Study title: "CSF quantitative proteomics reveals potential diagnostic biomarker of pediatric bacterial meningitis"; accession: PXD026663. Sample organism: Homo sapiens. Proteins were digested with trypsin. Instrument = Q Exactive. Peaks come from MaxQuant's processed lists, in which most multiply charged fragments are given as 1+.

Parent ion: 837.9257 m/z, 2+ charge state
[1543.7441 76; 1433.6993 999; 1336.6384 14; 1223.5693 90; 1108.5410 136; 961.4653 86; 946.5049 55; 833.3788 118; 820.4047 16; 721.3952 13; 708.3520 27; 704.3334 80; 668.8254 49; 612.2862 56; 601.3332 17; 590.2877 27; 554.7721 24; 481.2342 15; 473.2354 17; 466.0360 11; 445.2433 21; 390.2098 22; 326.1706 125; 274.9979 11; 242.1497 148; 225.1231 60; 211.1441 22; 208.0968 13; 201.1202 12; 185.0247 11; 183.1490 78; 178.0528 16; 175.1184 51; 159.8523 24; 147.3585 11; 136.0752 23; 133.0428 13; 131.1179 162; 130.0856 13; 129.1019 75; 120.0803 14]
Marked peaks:
y1 175.1184
y3 390.2098
y5 590.2877
y6 704.3334
y7 833.3788
y8 961.4653
y8 2+ 481.2342
y9 1108.5410
y9 2+ 554.7721
y10 1223.5693
y10 2+ 612.2862
y11 1336.6384
y11 2+ 668.8254
y12 1433.6993
b2 242.1497
y12-H2O 2+ 708.3520
y13-H2O 1543.7441
b2-NH3 225.1231
int(PL-CO) 183.1490
int(PL) 211.1441
int(PLD) 326.1706
int(PLDF) 473.2354
int(PLDFK) 601.3332
immonium F 120.0803
First choice: LQPLDFKENAEQSR (very high, 99%)
Modified residues: none
Molecular formula: C72H115N21O25
Monoisotopic mass: 1673.8373 Da
Precursor error: -0.3 ppm
Share of listed intensity explained: 82%
Bond coverage: 10 of 13
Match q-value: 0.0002
From protein: Antithrombin-III (SERPINC1, P01008)
Position in protein: 202-215
Taxon: Homo sapiens
Residues whose order the peaks leave open: L1-Q2, A10-E11, Q12-S13